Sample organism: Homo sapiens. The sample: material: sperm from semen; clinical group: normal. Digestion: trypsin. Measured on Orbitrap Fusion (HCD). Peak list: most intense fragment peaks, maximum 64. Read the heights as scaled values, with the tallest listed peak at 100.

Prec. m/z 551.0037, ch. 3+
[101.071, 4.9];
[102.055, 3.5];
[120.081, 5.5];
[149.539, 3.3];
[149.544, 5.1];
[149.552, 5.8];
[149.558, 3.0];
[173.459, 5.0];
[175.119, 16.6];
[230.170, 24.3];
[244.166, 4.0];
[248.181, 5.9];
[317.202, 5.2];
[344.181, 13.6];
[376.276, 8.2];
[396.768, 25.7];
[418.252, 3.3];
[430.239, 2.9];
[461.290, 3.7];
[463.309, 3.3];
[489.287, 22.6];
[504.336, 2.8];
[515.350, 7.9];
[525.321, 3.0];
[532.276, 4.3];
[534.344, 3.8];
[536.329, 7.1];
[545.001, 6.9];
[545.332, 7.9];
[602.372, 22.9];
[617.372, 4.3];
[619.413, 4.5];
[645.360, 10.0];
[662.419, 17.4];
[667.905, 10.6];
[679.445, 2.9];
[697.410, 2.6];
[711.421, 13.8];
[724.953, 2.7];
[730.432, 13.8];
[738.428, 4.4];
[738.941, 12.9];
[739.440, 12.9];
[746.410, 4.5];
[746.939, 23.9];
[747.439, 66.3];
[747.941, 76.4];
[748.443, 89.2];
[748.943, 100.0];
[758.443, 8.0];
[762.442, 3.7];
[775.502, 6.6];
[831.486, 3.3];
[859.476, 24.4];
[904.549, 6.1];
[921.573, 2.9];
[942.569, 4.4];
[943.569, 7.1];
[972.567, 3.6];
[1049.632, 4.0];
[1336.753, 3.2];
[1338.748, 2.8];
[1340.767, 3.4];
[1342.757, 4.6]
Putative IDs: {"[TMT6plex]-STAIQELFK[TMT6plex]R": "99%"}
PTMs: a TMT 6/10/11-plex tag on the N-terminus and a TMT 6/10/11-plex tag on K9 | Precursor error: +1.4 ppm | Matched intensity: 35% | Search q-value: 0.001 | Neutral mass: 1649.989 Da | Termini: one end was not made by the enzyme | Residues whose order the peaks leave open: F8-K9
Explained peaks:
ion	m/z
y1	175.119
y3	679.445
y4++	396.768
y5	921.573
y5++	461.290
y6	1049.632
y6++	525.321
y9++	667.905
b1	317.202
b2	418.252
b3	489.287
b4	602.372
b5	730.432
b6	859.476
b7	972.567
b9++	738.941
y2-NH3	515.350
y3-NH3	662.419
y4-NH3	775.502
y5-NH3	904.549
p-H2O+++	545.001
p-NH3+++	545.332
immonium Q	101.071
immonium E	102.055
immonium F	120.081
tag ion	230.170
b9++ isotope	739.440